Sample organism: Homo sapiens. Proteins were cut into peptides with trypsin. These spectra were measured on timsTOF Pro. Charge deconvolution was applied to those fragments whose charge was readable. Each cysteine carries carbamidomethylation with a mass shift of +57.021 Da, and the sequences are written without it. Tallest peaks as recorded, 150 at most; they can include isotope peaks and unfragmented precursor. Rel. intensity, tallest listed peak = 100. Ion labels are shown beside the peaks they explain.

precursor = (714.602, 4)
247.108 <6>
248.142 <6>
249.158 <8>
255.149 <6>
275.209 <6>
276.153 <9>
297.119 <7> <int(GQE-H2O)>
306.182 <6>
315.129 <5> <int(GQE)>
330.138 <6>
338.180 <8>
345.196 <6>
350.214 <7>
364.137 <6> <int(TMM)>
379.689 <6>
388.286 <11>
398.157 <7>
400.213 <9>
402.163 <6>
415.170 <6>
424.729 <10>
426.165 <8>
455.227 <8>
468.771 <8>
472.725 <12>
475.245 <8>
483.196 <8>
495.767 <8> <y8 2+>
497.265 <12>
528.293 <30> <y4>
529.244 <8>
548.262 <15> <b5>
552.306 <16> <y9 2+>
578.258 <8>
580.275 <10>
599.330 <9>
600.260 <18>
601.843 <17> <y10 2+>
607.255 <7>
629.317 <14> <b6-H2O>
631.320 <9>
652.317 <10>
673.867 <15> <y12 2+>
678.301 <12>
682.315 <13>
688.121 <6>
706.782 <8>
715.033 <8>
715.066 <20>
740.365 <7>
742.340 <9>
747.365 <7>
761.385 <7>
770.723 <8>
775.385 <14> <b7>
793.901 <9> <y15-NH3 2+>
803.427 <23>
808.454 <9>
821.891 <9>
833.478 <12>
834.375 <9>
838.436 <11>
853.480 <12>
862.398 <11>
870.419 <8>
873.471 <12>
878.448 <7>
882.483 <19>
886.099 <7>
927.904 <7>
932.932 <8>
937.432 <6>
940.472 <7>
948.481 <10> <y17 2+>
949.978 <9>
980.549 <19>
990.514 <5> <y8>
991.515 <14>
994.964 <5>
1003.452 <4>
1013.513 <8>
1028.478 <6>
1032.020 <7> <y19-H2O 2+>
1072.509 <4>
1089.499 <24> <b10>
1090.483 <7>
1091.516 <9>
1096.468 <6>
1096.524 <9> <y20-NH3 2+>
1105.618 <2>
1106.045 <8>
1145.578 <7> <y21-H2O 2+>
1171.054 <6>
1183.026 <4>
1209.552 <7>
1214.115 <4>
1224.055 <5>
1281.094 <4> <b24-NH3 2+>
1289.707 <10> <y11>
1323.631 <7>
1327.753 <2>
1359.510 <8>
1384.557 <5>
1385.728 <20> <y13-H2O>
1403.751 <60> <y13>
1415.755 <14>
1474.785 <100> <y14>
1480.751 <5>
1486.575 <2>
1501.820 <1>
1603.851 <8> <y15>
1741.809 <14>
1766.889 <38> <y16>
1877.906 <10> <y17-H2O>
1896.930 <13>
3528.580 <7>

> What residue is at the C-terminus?
Lysine, i.e. K.

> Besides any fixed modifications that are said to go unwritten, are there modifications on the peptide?
Yes. The peptide carries the following: deamidation on N22.

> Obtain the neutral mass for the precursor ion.
It comes to 2854.379 Da, via (m/z − 1.00728) × 4.

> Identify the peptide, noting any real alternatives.
LATMMVQGQEYEAGGSVIHPLN(deam)LHMK - 95%

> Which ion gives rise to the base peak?
At m/z 1474.785 the ion is y14, which denotes the last 14 residues (AGGSVIHPLNLHMK), charge 1+.

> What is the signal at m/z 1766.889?
The identity of the m/z 1766.889 peak is y16: the last 16 residues (YEAGGSVIHPLNLHMK), charge 1+.

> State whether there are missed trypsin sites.
No.

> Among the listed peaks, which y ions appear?
y4, y8, y9, y10, y11, y12, y13, y14, y15, y16 and y17.